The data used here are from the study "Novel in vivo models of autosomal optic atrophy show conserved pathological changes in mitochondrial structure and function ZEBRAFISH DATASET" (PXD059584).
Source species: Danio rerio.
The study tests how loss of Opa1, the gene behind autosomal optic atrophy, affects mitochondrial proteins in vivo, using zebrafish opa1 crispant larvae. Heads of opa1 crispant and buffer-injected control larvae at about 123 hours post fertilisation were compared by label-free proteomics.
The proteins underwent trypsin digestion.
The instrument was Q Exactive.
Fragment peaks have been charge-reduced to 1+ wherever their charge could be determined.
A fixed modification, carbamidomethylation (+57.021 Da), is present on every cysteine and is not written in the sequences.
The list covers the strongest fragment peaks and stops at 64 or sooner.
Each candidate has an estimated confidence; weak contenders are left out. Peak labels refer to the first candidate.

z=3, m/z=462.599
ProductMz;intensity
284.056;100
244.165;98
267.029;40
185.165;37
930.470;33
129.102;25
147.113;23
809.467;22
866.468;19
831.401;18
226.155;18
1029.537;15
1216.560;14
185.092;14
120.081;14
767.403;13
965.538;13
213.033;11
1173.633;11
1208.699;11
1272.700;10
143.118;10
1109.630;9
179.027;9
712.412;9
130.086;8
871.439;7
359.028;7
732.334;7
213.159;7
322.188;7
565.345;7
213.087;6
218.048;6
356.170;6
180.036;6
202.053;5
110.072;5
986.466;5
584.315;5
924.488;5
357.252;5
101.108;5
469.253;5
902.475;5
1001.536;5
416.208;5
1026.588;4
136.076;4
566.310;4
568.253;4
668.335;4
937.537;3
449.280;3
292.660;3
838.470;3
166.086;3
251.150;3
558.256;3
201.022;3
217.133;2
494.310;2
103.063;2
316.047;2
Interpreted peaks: 147.113 = y_1 +K, 244.165 = y_2 +P, 449.280 = y_8 2+, 1026.588 = y_9 +E, 1173.633 = y_10 +M(+15.99), 1272.700 = y_11 +V, 213.159 = b_2 +IV, 129.102 = y_1-H2O, 130.086 = y_1-NH3, 226.155 = y_2-H2O, 1109.630 = y_10-CH4SO, 1208.699 = y_11-CH4SO, 584.315 = b_5-H2O, 185.165 = a_2, 101.108 = K immonium
Best candidate: IVM(+15.99)ELRADVVPK, 99%
Modifications: oxidation on M3; Calculated monoisotopic mass: 1384.7748 Da; Protein match: Peptidyl-prolyl cis-trans isomerase (ppiab, Q6PC53); Species: Danio rerio; Precursor neutral mass: 1384.775 Da